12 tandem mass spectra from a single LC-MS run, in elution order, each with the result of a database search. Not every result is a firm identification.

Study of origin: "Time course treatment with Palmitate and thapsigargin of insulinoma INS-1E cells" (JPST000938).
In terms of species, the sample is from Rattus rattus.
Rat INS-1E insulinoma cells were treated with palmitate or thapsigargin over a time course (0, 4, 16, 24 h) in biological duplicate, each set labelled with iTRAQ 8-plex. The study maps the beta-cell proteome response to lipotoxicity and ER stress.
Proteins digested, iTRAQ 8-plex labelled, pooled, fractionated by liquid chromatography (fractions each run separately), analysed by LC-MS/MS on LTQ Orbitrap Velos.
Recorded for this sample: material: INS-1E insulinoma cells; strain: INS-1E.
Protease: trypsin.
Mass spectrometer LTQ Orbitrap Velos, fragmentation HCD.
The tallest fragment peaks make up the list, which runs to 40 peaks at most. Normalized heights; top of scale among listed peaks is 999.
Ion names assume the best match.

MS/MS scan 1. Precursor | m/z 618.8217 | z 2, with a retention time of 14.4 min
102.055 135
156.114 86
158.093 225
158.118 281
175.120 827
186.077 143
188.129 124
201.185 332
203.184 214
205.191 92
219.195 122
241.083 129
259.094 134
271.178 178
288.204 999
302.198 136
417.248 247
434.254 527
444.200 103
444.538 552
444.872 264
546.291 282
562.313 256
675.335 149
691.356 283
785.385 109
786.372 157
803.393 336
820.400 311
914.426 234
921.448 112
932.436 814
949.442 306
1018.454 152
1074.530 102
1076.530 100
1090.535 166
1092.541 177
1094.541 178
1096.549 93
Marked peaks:
288.204,y2
175.120,y1
434.254,b1
803.393,y6
820.400,b4
949.442,b5
691.356,b3
546.291,y4
562.313,b2
417.248,y3
158.093,y1-17
271.178,y2-17
786.372,y6-17
675.335,y5
102.055,imm. E
259.094,int EE
241.083,int EE-18
921.448,a5
785.385,y6-18
Leading candidate: (+304.21)-EQEEELR
Conf.: fairly confident
Share of listed intensity explained: 56%
Backbone bonds with an ion: 6 of 6
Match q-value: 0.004
Order taken from the database: none

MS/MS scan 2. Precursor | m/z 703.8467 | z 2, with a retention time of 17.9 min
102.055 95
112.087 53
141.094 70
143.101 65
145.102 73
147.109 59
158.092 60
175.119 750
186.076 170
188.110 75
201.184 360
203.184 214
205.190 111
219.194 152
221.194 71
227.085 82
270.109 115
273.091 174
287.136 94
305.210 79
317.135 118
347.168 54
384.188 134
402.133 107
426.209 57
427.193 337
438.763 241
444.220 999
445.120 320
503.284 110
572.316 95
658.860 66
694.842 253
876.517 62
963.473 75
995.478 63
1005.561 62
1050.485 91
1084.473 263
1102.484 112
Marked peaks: nothing assigned
Leading candidate: not identified

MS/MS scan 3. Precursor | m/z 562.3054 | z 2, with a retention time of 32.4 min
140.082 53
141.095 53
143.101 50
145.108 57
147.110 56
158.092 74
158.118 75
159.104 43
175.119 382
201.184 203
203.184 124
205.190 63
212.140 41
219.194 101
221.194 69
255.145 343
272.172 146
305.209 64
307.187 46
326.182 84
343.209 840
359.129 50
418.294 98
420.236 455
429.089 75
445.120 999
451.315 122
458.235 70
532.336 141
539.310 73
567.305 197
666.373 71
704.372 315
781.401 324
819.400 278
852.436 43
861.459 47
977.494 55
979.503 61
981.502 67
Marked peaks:
343.209,y3
420.236,b1
175.119,y1
255.145,y2-17
781.401,b4
704.372,y6
567.305,b2
272.172,y2
326.182,y3-17
158.092,y1-17
539.310,a2
666.373,b3
458.235,y4
305.209,intact tag
852.436,b5
Leading candidate: (+304.21)-DFVDAPR
Conf.: confident
Share of listed intensity explained: 53%
Backbone bonds with an ion: 6 of 6
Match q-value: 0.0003
Order taken from the database: none

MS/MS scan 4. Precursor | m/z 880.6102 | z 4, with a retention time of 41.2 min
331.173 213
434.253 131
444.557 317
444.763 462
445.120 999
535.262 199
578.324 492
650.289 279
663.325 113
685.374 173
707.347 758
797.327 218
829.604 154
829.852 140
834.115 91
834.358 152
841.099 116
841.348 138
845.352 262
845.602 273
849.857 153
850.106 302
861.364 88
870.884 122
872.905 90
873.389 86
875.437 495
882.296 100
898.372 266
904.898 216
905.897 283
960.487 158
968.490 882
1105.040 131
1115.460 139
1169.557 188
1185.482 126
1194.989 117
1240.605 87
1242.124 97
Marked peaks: nothing assigned
Leading candidate: no reliable match

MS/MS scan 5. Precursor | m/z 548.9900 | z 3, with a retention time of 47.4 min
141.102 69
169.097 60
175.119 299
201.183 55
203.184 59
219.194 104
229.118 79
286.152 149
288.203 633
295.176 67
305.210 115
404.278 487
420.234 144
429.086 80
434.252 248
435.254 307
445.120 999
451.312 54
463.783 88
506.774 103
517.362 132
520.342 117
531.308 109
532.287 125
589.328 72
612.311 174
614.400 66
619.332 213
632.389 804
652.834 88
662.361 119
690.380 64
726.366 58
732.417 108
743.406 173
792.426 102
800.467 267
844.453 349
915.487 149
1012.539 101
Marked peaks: nothing assigned
Leading candidate: no reliable match

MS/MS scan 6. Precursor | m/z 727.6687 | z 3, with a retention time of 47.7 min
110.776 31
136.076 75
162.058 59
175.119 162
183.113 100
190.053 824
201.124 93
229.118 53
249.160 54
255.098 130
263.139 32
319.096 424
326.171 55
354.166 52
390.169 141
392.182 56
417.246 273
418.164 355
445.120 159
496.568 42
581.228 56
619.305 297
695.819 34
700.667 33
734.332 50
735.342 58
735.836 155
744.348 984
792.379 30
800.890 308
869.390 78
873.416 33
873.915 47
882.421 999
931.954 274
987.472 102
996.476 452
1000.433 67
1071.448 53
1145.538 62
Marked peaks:
882.421,y14^2+
744.348,y12^2+
190.053,b1
996.476,y16^2+
319.096,b2
418.164,b3
800.890,y13^2+
619.305,y5
931.954,y15^2+
417.246,y3
175.119,y1
735.836,y12-17^2+
390.169,a3
255.098,b2-64
987.472,y16-18^2+
201.124,int EV-28
136.076,imm. Y
1000.433,y8
162.058,a1
735.342,y12-18^2+
392.182,int EVY
581.228,b4
229.118,int EV
354.166,b3-64
734.332,y6
873.915,y14-17^2+
695.819,y11^2+
873.416,y14-18^2+
263.139,int VY
792.379,y13-17^2+
Leading candidate: (+42.01)-M(+15.99)EVYIPSFRHEDSDLER
Conf.: confident
Share of listed intensity explained: 91%
Backbone bonds with an ion: 11 of 16
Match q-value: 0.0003
Order taken from the database: S7-R9, H10-E11, S13-D14, L15-E16

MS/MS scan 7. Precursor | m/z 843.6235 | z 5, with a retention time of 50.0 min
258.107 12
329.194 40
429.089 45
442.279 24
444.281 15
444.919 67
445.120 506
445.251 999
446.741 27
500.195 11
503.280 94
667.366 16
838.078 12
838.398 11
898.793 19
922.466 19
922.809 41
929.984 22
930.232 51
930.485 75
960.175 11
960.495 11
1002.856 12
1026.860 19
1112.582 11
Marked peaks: nothing assigned
Leading candidate: unidentified

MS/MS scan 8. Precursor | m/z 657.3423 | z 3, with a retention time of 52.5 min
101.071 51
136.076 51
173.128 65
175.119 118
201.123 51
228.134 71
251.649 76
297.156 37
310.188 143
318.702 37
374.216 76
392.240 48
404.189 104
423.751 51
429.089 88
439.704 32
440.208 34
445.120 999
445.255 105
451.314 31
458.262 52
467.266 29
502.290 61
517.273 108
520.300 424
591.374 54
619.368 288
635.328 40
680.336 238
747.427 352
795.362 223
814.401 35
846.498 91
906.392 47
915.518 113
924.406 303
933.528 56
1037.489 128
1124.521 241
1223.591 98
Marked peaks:
520.300,b2
747.427,b4
924.406,y7
619.368,b3
1124.521,y9
680.336,y5
795.362,y6
1037.489,y8
175.119,y1
915.518,b6-18
517.273,y4
404.189,y3
1223.591,y10
846.498,b5
228.134,int QV
173.128,int SL-28
502.290,b2-18
933.528,b6
591.374,a3
101.071,imm. Q
201.123,int SL
136.076,imm. Y
392.240,b1
906.392,y7-18
Leading candidate: (+304.21)-SQVQVSLEDYINDR
Conf.: confident
Share of listed intensity explained: 64%
Backbone bonds with an ion: 12 of 13
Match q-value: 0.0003
Order taken from the database: N12-D13

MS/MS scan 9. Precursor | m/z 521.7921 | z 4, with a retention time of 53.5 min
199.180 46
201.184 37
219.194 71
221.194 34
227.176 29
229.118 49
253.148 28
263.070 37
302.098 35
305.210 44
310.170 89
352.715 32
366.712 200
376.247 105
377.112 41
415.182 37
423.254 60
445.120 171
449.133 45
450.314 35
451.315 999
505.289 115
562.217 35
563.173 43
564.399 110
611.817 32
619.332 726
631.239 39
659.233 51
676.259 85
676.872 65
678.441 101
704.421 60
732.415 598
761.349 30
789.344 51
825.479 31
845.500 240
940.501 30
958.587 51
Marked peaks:
451.315,y1
619.332,b3
732.415,b4
845.500,b5
505.289,b2
564.399,y2
376.247,b1
678.441,y3
676.872,y9^2+
704.421,a4
958.587,b6
229.118,int LD
199.180,int LL-28
449.133,int DADM(+15.99)
305.210,intact tag
377.112,int DM(+15.99)N
415.182,int LDAD
263.070,int DM(+15.99)
302.098,int DAD
611.817,y8-17^2+
825.479,y4
940.501,y5
227.176,int LL
Leading candidate: (+304.21)-AENLLLDADM(+15.99)NIK(+304.21)
Conf.: confident
Share of listed intensity explained: 77%
Backbone bonds with an ion: 11 of 12
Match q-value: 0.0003
Order taken from the database: D7-A8

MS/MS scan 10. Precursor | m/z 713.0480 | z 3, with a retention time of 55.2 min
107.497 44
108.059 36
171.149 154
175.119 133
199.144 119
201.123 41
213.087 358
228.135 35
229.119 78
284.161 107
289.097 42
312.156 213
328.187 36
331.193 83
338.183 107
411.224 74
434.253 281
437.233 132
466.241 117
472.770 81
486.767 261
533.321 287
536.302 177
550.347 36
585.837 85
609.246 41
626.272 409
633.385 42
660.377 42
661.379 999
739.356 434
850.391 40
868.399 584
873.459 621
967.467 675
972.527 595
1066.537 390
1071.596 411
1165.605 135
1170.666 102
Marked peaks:
661.379,b3
967.467,y7
873.459,b5
972.527,b6
868.399,y6
739.356,y5
1071.596,b7
626.272,y4
1066.537,y8
213.087,int PD
533.321,b2
434.253,b1
312.156,int PDV
171.149,int VV-28
1165.605,y9
175.119,y1
199.144,int VV
466.241,y3
338.183,y2
1170.666,b8
229.119,int VE
411.224,int PDVV
289.097,int C(+57.02)Q
633.385,a3
609.246,y4-17
201.123,int VE-28
850.391,y6-18
328.187,int VVE
228.135,int VQ
Leading candidate: (+304.21)-EVQPDVVVVELC(+57.02)QYR
Conf.: confident
Share of listed intensity explained: 87%
Backbone bonds with an ion: 13 of 14
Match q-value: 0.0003
Order taken from the database: P4-D5

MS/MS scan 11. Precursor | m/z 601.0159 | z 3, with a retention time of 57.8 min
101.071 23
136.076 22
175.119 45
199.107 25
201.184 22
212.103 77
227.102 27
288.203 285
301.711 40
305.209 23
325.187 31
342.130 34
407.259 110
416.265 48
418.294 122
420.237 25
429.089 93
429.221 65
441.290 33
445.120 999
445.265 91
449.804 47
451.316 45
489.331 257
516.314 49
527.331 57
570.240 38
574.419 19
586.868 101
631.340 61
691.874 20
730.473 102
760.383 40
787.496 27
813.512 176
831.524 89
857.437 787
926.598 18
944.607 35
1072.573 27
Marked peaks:
857.437,y7
288.203,y2
489.331,b2
813.512,b5-18
418.294,b1
730.473,b4
831.524,b5
429.221,y7^2+
631.340,y5
516.314,y4
175.119,y1
760.383,y6
570.240,int PEDLD
944.607,b6
342.130,int PED
227.102,int PE
199.107,int PE-28
305.209,intact tag
101.071,imm. Q
574.419,a3
926.598,b6-18
Leading candidate: (+304.21)-LALQTIPEDLDLR
Conf.: confident
Share of listed intensity explained: 55%
Backbone bonds with an ion: 10 of 12
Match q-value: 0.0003
Order taken from the database: L3-Q4, L10-D11

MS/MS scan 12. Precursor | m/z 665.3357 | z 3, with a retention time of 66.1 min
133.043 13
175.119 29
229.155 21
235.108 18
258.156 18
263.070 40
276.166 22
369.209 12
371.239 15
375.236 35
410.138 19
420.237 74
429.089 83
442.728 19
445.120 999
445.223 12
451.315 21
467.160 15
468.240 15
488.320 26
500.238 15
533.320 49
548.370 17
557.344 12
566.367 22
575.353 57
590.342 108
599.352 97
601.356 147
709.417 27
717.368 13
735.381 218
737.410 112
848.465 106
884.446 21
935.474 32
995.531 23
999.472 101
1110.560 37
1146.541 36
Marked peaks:
735.381,y6
737.410,b4
590.342,b3
848.465,y7
999.472,b6
420.237,b1
575.353,y5
533.320,b2
1110.560,y9
1146.541,b7
375.236,y3
935.474,b6-64
175.119,y1
709.417,a4
488.320,y4
995.531,y8
276.166,y2
884.446,b5
410.138,int FM(+15.99)D
258.156,y2-18
467.160,int GFM(+15.99)D
133.043,imm. C(cam)
717.368,y6-18
557.344,y5-18
Leading candidate: (+304.21)-DLGFM(+15.99)DFIC(+57.02)SLVTR
Conf.: confident
Share of listed intensity explained: 44%
Backbone bonds with an ion: 13 of 13
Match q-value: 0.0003
Order taken from the database: none